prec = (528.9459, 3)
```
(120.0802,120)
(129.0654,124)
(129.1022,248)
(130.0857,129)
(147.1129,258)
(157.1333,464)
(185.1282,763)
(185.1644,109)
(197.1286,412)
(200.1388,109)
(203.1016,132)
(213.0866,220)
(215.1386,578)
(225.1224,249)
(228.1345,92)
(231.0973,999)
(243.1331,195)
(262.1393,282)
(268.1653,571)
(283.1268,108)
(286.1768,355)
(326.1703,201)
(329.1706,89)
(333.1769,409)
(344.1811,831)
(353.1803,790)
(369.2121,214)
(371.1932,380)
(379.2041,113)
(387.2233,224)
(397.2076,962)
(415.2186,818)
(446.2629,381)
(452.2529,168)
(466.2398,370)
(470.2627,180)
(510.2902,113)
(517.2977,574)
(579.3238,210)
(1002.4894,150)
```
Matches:
- EIQVIENNQALADK, probability 0.99
Modified residues: none
Calculated monoisotopic mass: 1583.8155 Da
Bond coverage: 9 of 13
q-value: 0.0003
Organism: Flavobacterium johnsoniae
Precursor neutral mass: 1583.816 Da
Interpreted peaks: 129.1022 -> y1-H2O, 130.0857 -> y1-NH3, 147.1129 -> y1, 215.1386 -> a2, 225.1224 -> b2-H2O, 243.1331 -> b2, 262.1393 -> y2, 333.1769 -> y3, 353.1803 -> b3-H2O, 371.1932 -> b3, 446.2629 -> y4, 452.2529 -> b4-H2O, 470.2627 -> b4, 517.2977 -> y5, 1002.4894 -> y9

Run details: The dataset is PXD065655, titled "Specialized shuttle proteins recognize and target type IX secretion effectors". Origin (species): Flavobacterium johnsoniae. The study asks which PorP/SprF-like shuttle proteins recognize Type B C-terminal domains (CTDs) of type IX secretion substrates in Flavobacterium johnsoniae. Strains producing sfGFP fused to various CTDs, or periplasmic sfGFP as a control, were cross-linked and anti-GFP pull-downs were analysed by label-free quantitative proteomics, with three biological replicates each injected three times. Experimental condition: strain: CJ1827 (streptomycin-resistant derivative of ATCC 17061); material: cell lysate; medium: Casitone Yeast Extract (CYE); extract: anti-GFP co-immunoprecipitation after DSSO cross-linking. Proteins were proteolysed with trypsin. Source instrument: Q Exactive Plus. Peaks come from MaxQuant's processed lists, in which most multiply charged fragments are given as 1+.